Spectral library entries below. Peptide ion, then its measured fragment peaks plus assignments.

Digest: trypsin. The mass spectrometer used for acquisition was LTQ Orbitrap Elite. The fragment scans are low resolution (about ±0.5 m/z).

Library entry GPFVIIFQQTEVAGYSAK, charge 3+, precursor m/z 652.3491
401.22 16 b4
468.32 15 y4
514.44 25 b5
515.14 13
517.89 12
522.42 14
525.22 35 y5
557.20 17
569.46 13
572.76 18
580.62 14
591.61 15 y11²⁺
596.26 36 y6
608.83 23
616.37 27
617.14 19
622.76 13
624.83 18
625.73 12
627.58 40 b6
630.09 13
633.89 62
635.05 100
636.58 15
637.74 14
639.95 26
642.97 93
664.79 19
670.49 13
671.99 17
695.55 24 y7
712.47 18
721.63 29 y13²⁺
755.62 15
769.07 19
791.45 12
792.10 19
824.70 19 y8
826.23 13 b15²⁺
892.79 12
Confidence in the match: very high, 99%

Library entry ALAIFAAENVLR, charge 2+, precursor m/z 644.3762
256.32 14 b3
288.28 21 y2
369.40 18 b4
387.38 11 y3
448.61 14
501.51 29 y4
516.41 33 b5
545.46 14
564.09 16
585.00 14
587.39 30 b6
588.64 16
607.59 18
612.46 15 y5-H2O
613.75 14
614.68 11
615.55 38
616.75 17
620.68 14
621.81 12
626.20 100
627.27 44
630.46 39 y5
632.02 23
634.98 41 prec-H2O²⁺
635.96 32
658.49 14 b7
672.19 35
687.41 13
701.40 39 y6
702.53 13 y6+i
772.47 49 y7
779.62 13
787.79 11
814.87 27
850.63 11
919.87 82
1000.59 19 b10
1001.56 18
1114.01 12
Confidence in the match: very high, 99%

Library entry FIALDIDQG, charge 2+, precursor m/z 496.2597
186.11 6 y2-H2O
244.17 12
302.30 9
311.11 6
319.09 33 y3
357.08 7
395.01 6
396.51 6
410.49 6
415.74 8
432.26 12 y4
436.08 6
445.25 26 b4
450.04 10
451.47 6
452.26 9
454.89 6
455.87 9
458.83 23
460.17 7
460.92 9
464.53 7
467.30 9
468.86 7
472.39 10
473.35 6
474.44 10
478.31 68
479.22 26
482.47 6
487.34 100 prec-H2O²⁺
510.38 8
547.46 14 y5
560.40 19 b5
605.28 7
612.35 6
673.43 70 b6
674.43 8 b6+i
731.62 11 y7
788.46 16 b7
Confidence in the match: very high, 99%

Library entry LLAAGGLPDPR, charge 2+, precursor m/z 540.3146
272.10 27 y2
298.11 5 b3
427.12 5
467.99 3
483.19 4 b6
484.20 16 y4
495.11 4
496.03 3
498.70 3
503.94 5
505.21 15
507.13 6
511.47 3
512.56 7
514.96 3
521.25 4
521.97 35
522.91 100
523.96 7
524.82 4
526.16 3
527.10 3
530.78 12
531.69 9
596.32 18 b7
597.38 7
605.34 6
649.42 3
654.37 5 y6
686.32 4
695.29 4
711.47 6 y7
746.32 5
752.67 4
763.47 3
764.45 5 y8-H2O
808.53 29 b9
809.50 5 b9+i
853.47 6 y9
854.62 4 y9+i
Confidence in the match: very high, 99%